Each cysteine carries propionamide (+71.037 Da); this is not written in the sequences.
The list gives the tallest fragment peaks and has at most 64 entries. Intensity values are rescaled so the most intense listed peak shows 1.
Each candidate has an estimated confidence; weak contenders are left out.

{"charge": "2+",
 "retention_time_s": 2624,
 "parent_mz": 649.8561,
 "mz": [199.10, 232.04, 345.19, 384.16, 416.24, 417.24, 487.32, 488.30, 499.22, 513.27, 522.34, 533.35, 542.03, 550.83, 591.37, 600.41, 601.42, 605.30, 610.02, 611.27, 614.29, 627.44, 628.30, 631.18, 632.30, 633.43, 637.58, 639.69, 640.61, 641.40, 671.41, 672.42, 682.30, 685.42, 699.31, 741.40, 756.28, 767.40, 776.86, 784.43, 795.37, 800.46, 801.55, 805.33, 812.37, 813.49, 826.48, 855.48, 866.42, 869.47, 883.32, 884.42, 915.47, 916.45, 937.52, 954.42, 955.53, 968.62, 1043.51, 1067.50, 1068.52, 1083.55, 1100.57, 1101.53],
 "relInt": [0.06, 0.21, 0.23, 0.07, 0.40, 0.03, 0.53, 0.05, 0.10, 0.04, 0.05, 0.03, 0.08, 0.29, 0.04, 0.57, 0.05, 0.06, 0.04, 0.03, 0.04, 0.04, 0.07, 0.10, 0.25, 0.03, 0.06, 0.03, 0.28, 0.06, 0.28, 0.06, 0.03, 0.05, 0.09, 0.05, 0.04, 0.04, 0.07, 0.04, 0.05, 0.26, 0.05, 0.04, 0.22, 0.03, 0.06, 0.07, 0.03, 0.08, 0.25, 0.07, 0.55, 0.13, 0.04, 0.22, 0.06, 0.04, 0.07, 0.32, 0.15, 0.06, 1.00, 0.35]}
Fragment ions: 232.04 y2 +GR | 345.19 y3 +I | 416.24 y4 +A | 487.32 y5 +A | 600.41 y6 +L | 671.41 y7 +A | 800.46 y8 +E | 915.47 y9 +D | 1043.51 y10 +Q | 522.34 y10++ | 1100.57 y11 +G | 550.83 y11++ | 199.10 b2 +VV | 384.16 b4 +GQ | 499.22 b5 +D | 628.30 b6 +E | 699.31 b7 +A | 812.37 b8 +L | 883.32 b9 +A | 954.42 b10 +A | 1067.50 b11 +I | 1083.55 y11-NH3 | 611.27 b6-NH3 | 682.30 b7-NH3 | 795.37 b8-NH3 | 866.42 b9-NH3 | 937.52 b10-NH3 | 784.43 a8 | 855.48 a9 | 640.61 precursor-H2O++ | 417.24 y4 13C | 488.30 y5 13C | 601.42 y6 13C | 672.42 y7 13C | 801.55 y8 13C | 813.49 b8 13C | 884.42 b9 13C | 916.45 y9 13C | 955.53 b10 13C | 1068.52 b11 13C | 1101.53 y11 13C
Proposed peptide: VVGQDEALAAIGR
Posterior probability: 0.99
Elemental formula: C55H95N17O19 | Calculated mass: 1297.6990 Da | Precursor error: -1.1 ppm | Share of listed intensity explained: 85% | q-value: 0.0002 | Measured neutral mass: 1297.698 Da | Order not fixed by the main ion series: G12-R13

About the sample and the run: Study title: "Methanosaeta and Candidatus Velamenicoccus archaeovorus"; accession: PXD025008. Sample details: run type: fraction series; organism: Methanosaeta and Candidatus Velamenicoccus archaeovorus (enrichment culture); material: cells; medium: methanogenic medium with limonene as carbon source; extract: 10 000 S pellet (10kS cells); fraction: gel slice 02. Proteins were proteolysed with trypsin. Measured on LTQ Orbitrap Velos (CID). Fragment m/z values are accurate only to about 0.5.